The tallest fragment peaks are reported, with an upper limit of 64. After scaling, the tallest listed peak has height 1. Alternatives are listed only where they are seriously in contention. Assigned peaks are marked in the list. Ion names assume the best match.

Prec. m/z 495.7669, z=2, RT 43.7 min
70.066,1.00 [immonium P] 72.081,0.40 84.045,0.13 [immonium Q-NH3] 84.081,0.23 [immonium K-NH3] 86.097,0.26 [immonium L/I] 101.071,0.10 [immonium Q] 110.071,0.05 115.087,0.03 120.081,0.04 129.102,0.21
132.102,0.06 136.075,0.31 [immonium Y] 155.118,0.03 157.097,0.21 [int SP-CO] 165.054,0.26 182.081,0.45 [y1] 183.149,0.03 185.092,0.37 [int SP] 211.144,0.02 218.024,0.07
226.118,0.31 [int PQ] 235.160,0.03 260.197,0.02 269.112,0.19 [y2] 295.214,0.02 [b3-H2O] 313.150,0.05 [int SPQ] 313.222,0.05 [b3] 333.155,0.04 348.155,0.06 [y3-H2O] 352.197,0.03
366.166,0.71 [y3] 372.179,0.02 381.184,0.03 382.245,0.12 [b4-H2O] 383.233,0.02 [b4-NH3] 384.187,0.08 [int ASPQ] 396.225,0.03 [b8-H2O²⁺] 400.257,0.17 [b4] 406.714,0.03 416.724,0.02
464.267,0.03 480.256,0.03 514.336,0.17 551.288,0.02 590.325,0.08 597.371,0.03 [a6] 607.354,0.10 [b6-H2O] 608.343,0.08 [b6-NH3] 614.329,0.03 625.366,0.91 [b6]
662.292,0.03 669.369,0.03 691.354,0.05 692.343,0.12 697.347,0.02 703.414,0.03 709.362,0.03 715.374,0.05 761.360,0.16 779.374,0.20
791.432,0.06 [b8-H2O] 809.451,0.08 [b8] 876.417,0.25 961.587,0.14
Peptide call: KLASPQPSY (0.99)
Modifications: none; Molecular formula: C45H71N11O14; Monoisotopic mass: 989.5182 Da; Share of listed intensity explained: 68%; Bond coverage: 5 of 8; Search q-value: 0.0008; Protein match: Transcription factor Gibbin (AHDC1, Q5TGY3); Order not shown by the fragments: K1-A3, P5-Q6

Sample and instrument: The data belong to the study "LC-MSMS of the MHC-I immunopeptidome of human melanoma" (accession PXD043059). The specimen is from Homo sapiens. Sample conditions: extract: MHC class I immunoprecipitated peptides. The experiment did not involve protease digestion of the sample. Analysis was carried out on orbitrap.